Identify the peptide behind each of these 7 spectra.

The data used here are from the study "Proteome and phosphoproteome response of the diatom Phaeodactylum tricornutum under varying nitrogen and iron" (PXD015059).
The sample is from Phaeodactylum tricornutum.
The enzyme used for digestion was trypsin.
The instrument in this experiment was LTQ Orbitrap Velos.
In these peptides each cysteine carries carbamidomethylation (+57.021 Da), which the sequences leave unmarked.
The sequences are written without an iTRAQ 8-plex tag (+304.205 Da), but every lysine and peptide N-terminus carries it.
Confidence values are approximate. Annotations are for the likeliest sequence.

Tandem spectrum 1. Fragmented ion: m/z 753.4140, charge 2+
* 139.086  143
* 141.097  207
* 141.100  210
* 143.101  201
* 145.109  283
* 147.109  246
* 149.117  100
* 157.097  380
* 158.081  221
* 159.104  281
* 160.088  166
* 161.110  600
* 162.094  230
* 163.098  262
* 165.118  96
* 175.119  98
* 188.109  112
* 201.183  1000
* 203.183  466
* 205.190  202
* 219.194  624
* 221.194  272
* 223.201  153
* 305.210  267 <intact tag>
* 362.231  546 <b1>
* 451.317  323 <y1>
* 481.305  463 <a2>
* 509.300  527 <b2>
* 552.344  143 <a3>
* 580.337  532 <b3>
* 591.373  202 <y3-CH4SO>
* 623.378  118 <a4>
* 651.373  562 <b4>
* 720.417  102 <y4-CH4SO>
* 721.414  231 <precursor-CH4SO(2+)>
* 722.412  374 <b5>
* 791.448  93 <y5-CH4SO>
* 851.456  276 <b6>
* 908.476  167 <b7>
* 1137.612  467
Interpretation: GFAAAEGM(ox)K
Match probability: 0.99
Alternatives: none in contention

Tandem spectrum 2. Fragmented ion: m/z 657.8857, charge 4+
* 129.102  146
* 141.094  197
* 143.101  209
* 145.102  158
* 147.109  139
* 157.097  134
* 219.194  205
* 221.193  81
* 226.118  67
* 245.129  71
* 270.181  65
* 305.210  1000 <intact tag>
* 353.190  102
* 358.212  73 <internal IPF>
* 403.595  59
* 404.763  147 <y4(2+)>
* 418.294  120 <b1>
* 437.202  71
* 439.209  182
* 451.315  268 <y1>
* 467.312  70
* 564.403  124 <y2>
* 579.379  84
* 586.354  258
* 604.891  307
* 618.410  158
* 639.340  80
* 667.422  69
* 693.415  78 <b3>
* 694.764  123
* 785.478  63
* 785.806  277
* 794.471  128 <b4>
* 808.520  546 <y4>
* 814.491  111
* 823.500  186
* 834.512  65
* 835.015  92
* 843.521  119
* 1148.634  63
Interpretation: IFQTIDGSVLTNNIPFIK
Match probability: 0.90
Alternatives: none in contention

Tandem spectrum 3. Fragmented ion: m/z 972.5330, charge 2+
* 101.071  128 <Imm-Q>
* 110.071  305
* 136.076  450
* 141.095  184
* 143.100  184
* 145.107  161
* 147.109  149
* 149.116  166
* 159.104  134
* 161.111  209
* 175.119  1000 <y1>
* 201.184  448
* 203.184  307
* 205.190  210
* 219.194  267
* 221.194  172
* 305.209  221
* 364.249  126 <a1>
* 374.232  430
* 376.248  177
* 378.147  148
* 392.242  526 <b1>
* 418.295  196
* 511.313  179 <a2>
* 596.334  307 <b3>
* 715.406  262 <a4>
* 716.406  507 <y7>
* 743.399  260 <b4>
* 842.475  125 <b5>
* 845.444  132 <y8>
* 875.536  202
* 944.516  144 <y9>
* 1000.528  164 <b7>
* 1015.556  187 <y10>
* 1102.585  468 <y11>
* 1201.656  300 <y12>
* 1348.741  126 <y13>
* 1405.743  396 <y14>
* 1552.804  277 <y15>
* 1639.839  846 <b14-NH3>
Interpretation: SFGFVSAVEAAQASIR
Match probability: 0.99
Alternatives: none in contention

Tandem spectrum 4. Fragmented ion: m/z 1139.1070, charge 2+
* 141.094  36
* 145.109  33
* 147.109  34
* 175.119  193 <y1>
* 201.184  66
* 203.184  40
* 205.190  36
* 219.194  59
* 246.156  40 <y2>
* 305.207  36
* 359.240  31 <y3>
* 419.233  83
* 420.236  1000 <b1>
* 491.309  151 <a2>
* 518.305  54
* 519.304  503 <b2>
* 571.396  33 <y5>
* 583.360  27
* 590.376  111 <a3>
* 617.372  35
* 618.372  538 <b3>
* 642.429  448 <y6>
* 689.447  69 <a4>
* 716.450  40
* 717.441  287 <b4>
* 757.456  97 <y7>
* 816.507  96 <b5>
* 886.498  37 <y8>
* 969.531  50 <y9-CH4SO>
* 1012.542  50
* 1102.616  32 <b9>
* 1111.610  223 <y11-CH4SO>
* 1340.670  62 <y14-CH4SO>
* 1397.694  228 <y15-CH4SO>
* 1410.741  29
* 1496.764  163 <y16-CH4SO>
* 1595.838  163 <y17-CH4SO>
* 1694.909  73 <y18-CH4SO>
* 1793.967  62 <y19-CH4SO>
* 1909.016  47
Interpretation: DVVVVGGGDAAM(ox)EDALVLAR
Match probability: 0.99
Alternatives: none in contention

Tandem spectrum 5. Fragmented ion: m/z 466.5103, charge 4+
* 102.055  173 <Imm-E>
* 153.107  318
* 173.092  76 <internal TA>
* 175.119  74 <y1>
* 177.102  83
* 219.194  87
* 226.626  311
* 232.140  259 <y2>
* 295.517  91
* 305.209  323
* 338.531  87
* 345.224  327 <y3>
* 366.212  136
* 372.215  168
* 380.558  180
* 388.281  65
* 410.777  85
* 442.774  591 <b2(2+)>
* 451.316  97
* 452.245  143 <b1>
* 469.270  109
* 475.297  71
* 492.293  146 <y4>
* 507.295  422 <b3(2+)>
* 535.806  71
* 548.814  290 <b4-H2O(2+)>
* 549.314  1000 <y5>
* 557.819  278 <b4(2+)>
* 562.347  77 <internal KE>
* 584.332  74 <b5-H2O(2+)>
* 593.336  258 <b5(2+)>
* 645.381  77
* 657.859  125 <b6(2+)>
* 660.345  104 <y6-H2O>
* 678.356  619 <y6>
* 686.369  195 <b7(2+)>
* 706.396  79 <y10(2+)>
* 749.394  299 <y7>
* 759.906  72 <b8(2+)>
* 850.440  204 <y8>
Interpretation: M(ox)KETAEGFLGR
Match probability: 0.99
Alternatives: none in contention

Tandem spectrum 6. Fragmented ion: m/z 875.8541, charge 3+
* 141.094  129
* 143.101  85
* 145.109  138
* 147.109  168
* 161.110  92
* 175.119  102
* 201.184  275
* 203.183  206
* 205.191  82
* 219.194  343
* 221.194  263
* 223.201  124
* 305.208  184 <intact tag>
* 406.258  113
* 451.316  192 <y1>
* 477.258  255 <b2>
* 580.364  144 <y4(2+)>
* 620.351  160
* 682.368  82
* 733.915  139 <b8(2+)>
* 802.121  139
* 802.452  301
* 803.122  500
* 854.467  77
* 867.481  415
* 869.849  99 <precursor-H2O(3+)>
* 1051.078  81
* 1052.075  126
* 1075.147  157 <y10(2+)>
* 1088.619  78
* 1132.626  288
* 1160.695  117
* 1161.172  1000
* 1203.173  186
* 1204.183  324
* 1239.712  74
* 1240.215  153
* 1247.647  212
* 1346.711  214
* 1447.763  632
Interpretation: GDISKLEDEFKK
Match probability: 0.90
Alternatives: none in contention

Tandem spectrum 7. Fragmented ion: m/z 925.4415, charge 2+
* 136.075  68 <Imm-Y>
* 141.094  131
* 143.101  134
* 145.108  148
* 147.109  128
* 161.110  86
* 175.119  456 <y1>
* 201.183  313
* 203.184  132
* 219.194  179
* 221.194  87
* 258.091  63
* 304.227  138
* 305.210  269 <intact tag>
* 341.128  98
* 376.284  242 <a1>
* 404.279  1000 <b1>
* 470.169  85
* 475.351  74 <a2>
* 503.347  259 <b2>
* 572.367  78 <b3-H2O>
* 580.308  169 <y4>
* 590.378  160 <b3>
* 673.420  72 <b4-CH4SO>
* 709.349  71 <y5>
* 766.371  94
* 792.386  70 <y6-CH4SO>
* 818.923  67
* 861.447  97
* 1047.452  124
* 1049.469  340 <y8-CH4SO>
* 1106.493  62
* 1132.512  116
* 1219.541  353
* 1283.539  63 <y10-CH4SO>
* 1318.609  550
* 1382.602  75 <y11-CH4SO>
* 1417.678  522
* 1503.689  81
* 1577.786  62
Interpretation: VVSM(ox)PCM(ox)ELYER
Match probability: 0.99
Alternatives: none in contention